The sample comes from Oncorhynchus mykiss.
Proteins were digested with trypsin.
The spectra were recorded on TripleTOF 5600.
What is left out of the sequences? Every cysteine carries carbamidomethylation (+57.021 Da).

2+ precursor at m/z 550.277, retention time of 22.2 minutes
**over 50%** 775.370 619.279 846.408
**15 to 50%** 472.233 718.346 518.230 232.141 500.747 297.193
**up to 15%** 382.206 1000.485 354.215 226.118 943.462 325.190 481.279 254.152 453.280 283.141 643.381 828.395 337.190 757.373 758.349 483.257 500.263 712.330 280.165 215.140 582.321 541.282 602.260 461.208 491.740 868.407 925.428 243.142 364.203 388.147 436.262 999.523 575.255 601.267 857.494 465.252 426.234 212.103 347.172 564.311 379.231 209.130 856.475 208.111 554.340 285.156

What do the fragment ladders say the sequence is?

The precursor at m/z 550.277, charge 2+, has a neutral mass of 1098.539 Da.

From a start of water plus a proton (19.018), the y ions read from the C-terminal end:
y2 232.141: +213.123 = tentatively G + R, or N + V, order unknown
y3 347.172: +115.031 = D
y4 461.208: +114.036 = N
y5 518.230: +57.022 = G
y6 619.279: +101.049 = T
y7 718.346: +99.067 = V
y8 775.370: +57.024 = G
y9 846.408: +71.038 = A
y10 943.462: +97.054 = P
y11 1000.485: +57.023 = G
Whole peptide (MH+) minus the last y ion: 99.06 = V

b fragments, read from the N-terminus, starting with one proton (1.007):
b ion 254.152: +253.145 = tentatively P + R, order unknown
b ion 325.190: +71.038 = A
b ion 382.206: +57.016 = G
b ion 481.279: +99.073 = V
b ion 582.321: +101.042 = T
b ion 868.407: +286.086 = a stretch of undetermined residues
b ion 925.428: +57.021 = G
Whole peptide (MH+, less water) minus the last b ion: 156.11 = R

Matched peptide: VGPAGVTGNDGR. Calculated mass: 1098.542 Da.

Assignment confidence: very high, 99%
Interpreted peaks:
| m/z | ion |
|---|---|
| 232.141 | y2 |
| 347.172 | y3 |
| 461.208 | y4 |
| 518.230 | y5 |
| 619.279 | y6 |
| 718.346 | y7 |
| 775.370 | y8 |
| 846.408 | y9 |
| 943.462 | y10 |
| 472.233 | y10(2+) |
| 1000.485 | y11 |
| 500.747 | y11(2+) |
| 254.152 | b3 |
| 325.190 | b4 |
| 382.206 | b5 |
| 481.279 | b6 |
| 582.321 | b7 |
| 868.407 | b10 |
| 925.428 | b11 |
| 601.267 | y6-H2O |
| 602.260 | y6-NH3 |
| 757.373 | y8-H2O |
| 758.349 | y8-NH3 |
| 828.395 | y9-H2O |
| 491.740 | y11-H2O(2+) |
| 364.203 | b5-H2O |
| 564.311 | b7-H2O |
| 297.193 | a4 |
| 354.215 | a5 |
| 453.280 | a6 |
| 541.282 | precursor-H2O(2+) |
| 226.118 | GPA internal |
| 283.141 | GPAG internal |
| 388.147 | TGND internal |
| 426.234 | PAGVT internal |
| 483.257 | PAGVTG internal |